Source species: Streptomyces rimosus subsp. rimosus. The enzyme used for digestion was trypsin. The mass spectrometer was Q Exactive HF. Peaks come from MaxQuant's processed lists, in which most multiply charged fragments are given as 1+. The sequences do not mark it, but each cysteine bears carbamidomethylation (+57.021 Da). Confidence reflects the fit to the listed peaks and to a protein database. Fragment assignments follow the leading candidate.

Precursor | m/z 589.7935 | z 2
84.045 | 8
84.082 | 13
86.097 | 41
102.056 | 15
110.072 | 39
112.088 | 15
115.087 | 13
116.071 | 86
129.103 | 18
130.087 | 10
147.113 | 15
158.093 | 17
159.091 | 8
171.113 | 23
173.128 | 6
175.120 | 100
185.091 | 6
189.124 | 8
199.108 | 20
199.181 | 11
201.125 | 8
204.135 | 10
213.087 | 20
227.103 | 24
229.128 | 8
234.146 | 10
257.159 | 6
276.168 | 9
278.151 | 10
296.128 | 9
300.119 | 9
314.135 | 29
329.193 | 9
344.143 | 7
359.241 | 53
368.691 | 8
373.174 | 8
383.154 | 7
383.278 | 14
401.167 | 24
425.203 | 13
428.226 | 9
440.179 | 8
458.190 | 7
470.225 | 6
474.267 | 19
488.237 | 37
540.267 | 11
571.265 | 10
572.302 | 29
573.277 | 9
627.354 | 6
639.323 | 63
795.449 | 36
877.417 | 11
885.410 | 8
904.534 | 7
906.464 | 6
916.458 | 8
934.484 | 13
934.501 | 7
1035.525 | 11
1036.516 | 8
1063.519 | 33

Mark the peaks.
y1 +P at 116.071; y5 at 540.267; y9 at 1036.516; b4 at 428.226; b6 +PN at 639.323; b7 2+ +P at 368.691; b9 +PT at 934.484; b10 +E at 1063.519; y2-H2O at 227.103; y4-H2O at 425.203; b9-H2O at 916.458; a2 at 115.087; a10 at 1035.525; immonium E-H2O at 84.045; immonium E at 102.056; immonium R-NH3 at 112.088

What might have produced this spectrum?
AAERPNPPTEP
Chance of being right: 99%

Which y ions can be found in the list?
y1, y5 and y9.

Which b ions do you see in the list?
b4, b6, b7, b9 and b10.

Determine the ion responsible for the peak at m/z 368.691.
m/z 368.691 is b7 2+: the first 7 residues (AAERPNP), charge 2+.

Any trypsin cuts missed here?
None were missed.